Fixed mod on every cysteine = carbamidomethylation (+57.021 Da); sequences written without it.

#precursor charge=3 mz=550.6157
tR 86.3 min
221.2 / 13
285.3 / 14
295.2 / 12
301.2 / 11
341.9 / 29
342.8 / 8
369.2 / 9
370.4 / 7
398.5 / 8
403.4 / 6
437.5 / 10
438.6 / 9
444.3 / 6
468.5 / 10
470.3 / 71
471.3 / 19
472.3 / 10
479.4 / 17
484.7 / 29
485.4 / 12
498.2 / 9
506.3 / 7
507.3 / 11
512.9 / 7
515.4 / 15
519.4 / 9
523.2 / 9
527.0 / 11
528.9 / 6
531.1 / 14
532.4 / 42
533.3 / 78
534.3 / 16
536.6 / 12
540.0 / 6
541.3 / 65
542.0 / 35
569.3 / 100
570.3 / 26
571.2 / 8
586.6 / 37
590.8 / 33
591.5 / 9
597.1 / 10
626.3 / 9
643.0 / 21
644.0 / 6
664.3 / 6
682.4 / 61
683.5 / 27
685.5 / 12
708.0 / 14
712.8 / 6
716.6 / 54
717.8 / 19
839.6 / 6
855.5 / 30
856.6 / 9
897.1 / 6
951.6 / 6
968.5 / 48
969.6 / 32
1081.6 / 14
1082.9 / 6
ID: AFFLFDNLLVYCK 99%
Mods: only the fixed ones; Precursor mass error: -4.3 ppm; Intensity explained: 63%; Cleavages seen: 8 of 12; Taxon: Mus musculus
Interpreted peaks: 285.3 [y4++], 341.9 [y5++], 398.5 [y6++], 470.3 [y3+], 471.3 [y3+ isotope], 479.4 [b4+], 484.7 [b8++], 512.9 [y8++], 532.4 [b9-H2O++], 541.3 [b9++], 569.3 [y4+], 570.3 [y4+ isotope], 586.6 [y9++], 590.8 [b10++], 626.3 [b5+], 643.0 [y10++], 682.4 [y5+], 683.5 [y5+ isotope], 716.6 [y11++], 855.5 [b7+], 856.6 [b7+ isotope], 968.5 [b8+], 969.6 [b8+ isotope], 1081.6 [b9+]

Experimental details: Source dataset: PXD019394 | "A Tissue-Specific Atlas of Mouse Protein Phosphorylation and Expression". Sample species: Mus musculus. Sample conditions: run type: fraction series; material: brain; extract: whole proteome, in-gel tryptic digest; fraction: 3. Digestion: trypsin. Note that the data were acquired on LTQ Orbitrap with CID fragmentation. Fragment tolerance: 0.5 m/z.